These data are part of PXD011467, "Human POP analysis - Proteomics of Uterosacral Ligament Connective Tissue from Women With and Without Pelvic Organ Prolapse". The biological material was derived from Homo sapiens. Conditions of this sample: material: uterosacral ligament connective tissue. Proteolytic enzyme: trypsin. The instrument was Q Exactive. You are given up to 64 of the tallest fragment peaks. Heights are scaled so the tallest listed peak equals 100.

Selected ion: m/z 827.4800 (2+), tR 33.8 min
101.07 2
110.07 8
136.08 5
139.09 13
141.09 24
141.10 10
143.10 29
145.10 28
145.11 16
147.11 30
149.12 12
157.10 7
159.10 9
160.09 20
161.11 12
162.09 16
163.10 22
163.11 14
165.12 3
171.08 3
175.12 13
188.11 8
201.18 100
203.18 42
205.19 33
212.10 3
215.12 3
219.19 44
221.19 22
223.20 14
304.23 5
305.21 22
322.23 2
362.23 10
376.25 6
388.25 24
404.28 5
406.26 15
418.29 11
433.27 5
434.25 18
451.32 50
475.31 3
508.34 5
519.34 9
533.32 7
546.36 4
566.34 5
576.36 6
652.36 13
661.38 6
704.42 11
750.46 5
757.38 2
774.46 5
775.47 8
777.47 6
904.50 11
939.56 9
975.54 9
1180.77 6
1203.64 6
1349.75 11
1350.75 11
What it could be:
  (+304.21)-TLGQAEALDK(+304.21) | strong, 90%
PTMs: an iTRAQ 8-plex tag on the N-terminus and an iTRAQ 8-plex tag on K10
Precursor mass error: -6.3 ppm
Matched intensity: 18%
Bond coverage: 9 of 9
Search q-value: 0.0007
Peak identities: 101.07: Q immonium, 305.21: tag ion, 406.26: b1, 451.32: y1, 519.34: b2, 566.34: y2, 576.36: b3, 704.42: b4, 750.46: y4, 775.47: b5, 904.50: b6, 975.54: b7, 1203.64: b9